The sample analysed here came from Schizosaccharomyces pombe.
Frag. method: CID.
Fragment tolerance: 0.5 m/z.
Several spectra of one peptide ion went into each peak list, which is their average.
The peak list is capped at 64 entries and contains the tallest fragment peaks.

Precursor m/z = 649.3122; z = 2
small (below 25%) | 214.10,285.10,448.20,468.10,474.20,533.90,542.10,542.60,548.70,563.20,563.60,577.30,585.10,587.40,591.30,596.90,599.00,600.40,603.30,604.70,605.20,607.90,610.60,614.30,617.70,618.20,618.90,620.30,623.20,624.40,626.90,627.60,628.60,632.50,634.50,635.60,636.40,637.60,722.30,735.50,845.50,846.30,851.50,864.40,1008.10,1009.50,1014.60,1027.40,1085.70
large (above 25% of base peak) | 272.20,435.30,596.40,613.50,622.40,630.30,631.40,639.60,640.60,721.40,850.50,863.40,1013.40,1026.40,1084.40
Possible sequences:
- NVAYEASQYPR (99%)
Modified residues: none | Chemical formula: C57H84N16O19 | Calculated mass: 1296.6099 Da | Intensity explained: 50% | From protein: O-glycoside alpha-1,2-mannosyltransferase homolog 5 (omh5, Q96WW1) | Residues: 73-83 | Species: Schizosaccharomyces pombe | Stretches of unproven order: N1-V2, A6-S7, P10-R11
Annotated peaks: 272.20 (y2) | 435.30 (y3) | 563.20 (y4) | 721.40 (y6) | 850.50 (y7) | 1013.40 (y8) | 1084.40 (y9) | 214.10 (b2) | 285.10 (b3) | 448.20 (b4) | 577.30 (b5) | 735.50 (b7) | 863.40 (b8) | 1026.40 (b9) | 533.90 (y9-H2O++) | 630.30 (b6-H2O) | 845.50 (b8-H2O) | 1009.50 (b9-NH3) | 620.30 (a6) | 722.30 (y6 M+1) | 851.50 (y7 M+1) | 864.40 (b8 M+1) | 1014.60 (y8 M+1) | 1027.40 (b9 M+1)